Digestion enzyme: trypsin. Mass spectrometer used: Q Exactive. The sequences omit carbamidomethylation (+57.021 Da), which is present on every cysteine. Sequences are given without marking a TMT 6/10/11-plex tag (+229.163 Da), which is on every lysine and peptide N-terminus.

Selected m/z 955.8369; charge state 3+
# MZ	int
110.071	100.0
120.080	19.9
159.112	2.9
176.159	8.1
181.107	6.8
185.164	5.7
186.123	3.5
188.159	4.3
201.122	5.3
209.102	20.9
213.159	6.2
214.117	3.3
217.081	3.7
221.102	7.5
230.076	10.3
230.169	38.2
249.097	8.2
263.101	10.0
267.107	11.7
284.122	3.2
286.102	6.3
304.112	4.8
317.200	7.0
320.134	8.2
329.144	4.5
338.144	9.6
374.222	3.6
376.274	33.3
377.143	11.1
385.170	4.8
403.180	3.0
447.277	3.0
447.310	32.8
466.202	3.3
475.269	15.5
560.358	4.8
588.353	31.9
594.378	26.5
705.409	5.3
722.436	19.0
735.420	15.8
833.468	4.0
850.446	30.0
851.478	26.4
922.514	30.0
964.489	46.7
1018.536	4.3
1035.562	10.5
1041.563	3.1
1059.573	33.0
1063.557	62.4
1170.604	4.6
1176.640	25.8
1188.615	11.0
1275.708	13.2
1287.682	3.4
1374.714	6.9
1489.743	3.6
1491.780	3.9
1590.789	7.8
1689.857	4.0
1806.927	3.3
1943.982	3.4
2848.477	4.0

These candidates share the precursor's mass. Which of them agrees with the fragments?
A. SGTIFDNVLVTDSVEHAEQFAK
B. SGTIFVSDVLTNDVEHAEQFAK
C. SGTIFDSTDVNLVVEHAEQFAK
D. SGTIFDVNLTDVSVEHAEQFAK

A

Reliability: 0.99
Assignments: 376.274 y1; 447.310 y2; 594.378 y3; 722.436 y4; 851.478 y5; 922.514 y6; 1059.573 y7; 1188.615 y8; 1287.682 y9; 1374.714 y10; 1489.743 y11; 1590.789 y12; 1689.857 y13; 317.200 b1; 374.222 b2; 475.269 b3; 588.353 b4; 735.420 b5; 850.446 b6; 964.489 b7; 1063.557 b8; 1176.640 b9; 1275.708 b10; 1491.780 b12; 1806.927 b15; 1943.982 b16; 705.409 y4-NH3; 833.468 y5-H2O; 1041.563 y7-H2O; 1170.604 y8-H2O; 447.277 a3; 560.358 a4; 1035.562 a8; 181.107 internal HA-CO; 185.164 internal VL-CO; 186.123 internal NV-CO; 201.122 internal VT; 209.102 internal HA; 213.159 internal VL; 214.117 internal NV; 217.081 internal TD; 230.076 internal DN; 249.097 internal EH-H2O; 263.101 internal FD; 267.107 internal EH; 286.102 internal TDS-H2O; 304.112 internal TDS; 320.134 internal EHA-H2O; 329.144 internal DNV; 338.144 internal EHA; 377.143 internal FDN; 403.180 internal VTDS; 466.202 internal HAEQ; 110.071 imm. H; 120.080 imm. F; 230.169 whole tag